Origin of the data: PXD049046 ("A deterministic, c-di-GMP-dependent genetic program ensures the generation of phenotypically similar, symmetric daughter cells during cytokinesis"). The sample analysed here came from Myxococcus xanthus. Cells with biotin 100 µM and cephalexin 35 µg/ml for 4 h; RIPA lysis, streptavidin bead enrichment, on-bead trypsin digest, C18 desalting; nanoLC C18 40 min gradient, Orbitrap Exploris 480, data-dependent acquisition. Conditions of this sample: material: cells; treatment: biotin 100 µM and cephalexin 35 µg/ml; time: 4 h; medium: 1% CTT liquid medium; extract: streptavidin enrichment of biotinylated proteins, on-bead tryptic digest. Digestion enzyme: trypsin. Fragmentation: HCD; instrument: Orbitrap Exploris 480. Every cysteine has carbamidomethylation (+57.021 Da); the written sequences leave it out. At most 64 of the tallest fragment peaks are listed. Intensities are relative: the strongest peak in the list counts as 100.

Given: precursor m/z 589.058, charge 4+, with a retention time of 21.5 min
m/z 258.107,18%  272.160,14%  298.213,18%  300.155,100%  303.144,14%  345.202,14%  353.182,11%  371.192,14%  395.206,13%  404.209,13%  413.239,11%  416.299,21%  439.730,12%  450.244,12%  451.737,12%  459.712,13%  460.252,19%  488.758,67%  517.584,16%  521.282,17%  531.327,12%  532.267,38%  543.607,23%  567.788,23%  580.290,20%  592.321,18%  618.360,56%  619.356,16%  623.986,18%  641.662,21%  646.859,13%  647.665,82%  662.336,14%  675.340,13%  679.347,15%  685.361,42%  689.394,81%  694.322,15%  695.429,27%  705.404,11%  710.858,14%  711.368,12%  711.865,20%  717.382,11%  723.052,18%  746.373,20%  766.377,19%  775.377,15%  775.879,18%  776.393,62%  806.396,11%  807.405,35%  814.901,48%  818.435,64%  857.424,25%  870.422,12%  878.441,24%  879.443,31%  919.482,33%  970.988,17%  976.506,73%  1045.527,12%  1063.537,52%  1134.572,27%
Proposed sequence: GELIAIQHAASQASGTEASDLKR (0.99)
Mods: none
Formula: C98H165N31O36
Theoretical neutral mass: 2352.2034 Da
Share of listed intensity explained: 65%
Order not shown by the fragments: G1-E2, I6-Q7, S11-Q12, L21-R23
Marked peaks: {"272.16": "a3", "298.21": "internal LIA", "300.16": "b3", "345.20": "y6++", "413.24": "b4", "416.30": "y3", "450.24": "internal AIQH", "451.74": "y8-NH3++", "460.25": "y8++", "488.76": "y9++", "531.33": "y4", "532.27": "y10++", "543.61": "y16+++", "567.79": "y11++", "618.36": "y5", "623.99": "y18+++", "647.67": "y19+++", "675.34": "y13++", "685.36": "y20+++", "689.39": "y6", "710.86": "y14++", "723.05": "y21+++", "746.37": "y15++", "806.40": "y16-NH3++", "814.90": "y16++", "818.44": "y7", "870.42": "y17-NH3++", "919.48": "y8", "970.99": "y19++", "976.51": "y9", "1045.53": "y10-H2O", "1063.54": "y10", "1134.57": "y11"}